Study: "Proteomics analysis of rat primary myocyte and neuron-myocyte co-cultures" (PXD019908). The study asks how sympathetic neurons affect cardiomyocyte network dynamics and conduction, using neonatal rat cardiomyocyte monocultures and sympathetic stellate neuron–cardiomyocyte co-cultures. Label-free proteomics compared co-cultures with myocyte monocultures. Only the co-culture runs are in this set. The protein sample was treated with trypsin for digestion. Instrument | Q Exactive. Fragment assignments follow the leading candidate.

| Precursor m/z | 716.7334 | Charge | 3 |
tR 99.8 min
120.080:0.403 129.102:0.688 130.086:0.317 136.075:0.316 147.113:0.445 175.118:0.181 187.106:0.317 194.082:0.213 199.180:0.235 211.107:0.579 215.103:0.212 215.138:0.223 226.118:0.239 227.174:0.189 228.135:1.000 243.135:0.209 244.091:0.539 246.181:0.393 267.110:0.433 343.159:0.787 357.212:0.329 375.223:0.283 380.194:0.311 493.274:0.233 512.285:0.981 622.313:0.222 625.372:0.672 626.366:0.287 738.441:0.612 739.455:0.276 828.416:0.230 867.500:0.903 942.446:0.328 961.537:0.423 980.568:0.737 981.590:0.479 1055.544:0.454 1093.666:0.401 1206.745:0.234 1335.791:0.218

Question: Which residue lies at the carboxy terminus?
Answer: K (lysine).

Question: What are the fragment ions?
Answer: y1-18 129.102; y1-17 130.086; y1 147.113; int DV-28 187.106; int LL-28 199.180; b2-17 211.107; int DV 215.103; int EL-28 215.138; int LL 227.174; b2 228.135; int EL 243.135; int QD 244.091; y2 246.181; int HE 267.110; b3 343.159; y3-18 357.212; y3 375.223; int LHE 380.194; int EILH 493.274; y4 512.285; y5 625.372; y6 738.441; y7 867.500; b8 942.446; y8 980.568; b9 1055.544; y9 1093.666; y10 1206.745; y11 1335.791

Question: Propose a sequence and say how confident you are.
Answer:
#1 VQDVENKELLLEILHEVK	0.99